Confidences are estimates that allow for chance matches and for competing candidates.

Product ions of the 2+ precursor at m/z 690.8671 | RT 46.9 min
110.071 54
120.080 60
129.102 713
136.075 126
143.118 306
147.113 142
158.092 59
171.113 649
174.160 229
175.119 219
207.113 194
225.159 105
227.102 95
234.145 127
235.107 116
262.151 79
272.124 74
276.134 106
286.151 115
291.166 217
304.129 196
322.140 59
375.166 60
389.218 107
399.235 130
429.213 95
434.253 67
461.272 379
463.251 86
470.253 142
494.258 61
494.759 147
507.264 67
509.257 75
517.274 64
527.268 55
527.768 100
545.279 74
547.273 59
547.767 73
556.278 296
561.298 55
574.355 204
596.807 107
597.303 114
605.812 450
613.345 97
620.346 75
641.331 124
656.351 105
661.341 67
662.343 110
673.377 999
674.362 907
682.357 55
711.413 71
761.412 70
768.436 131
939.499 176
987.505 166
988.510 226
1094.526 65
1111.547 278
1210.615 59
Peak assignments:
* 147.11 = y1
* 234.15 = y2
* 291.17 = y3
* 461.27 = y5
* 574.36 = y6
* 711.41 = y7
* 768.44 = y8
* 939.50 = y10
* 470.25 = y10++
* 527.77 = y11++
* 1111.55 = y12
* 556.28 = y12++
* 1210.62 = y13
* 605.81 = y13++
* 641.33 = y14++
* 171.11 = b2
* 129.10 = y1-H2O
* 1094.53 = y12-NH3
* 547.27 = y12-H2O++
* 547.77 = y12-NH3++
* 596.81 = y13-H2O++
* 597.30 = y13-NH3++
* 143.12 = a2
* 682.36 = parent-NH3++
* 272.12 = internal VGD
* 110.07 = Imm-H
Rank 1: VAVGDGNGHLGLGSK 0.99
Elemental formula: C58H97N19O20
Share of listed intensity explained: 47%
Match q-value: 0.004
Observed mass: 1379.720 Da
Termini: one end was not made by the enzyme
Order not shown by the fragments: G6-N7, G11-L12

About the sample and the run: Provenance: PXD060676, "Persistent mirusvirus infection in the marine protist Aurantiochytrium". Conditions of this sample: organism: Aurantiochytrium limacinum; strain: ATCC MYA-1381. Enzyme: trypsin. Fragment spectra were generated by HCD and measured on Orbitrap Fusion Lumos.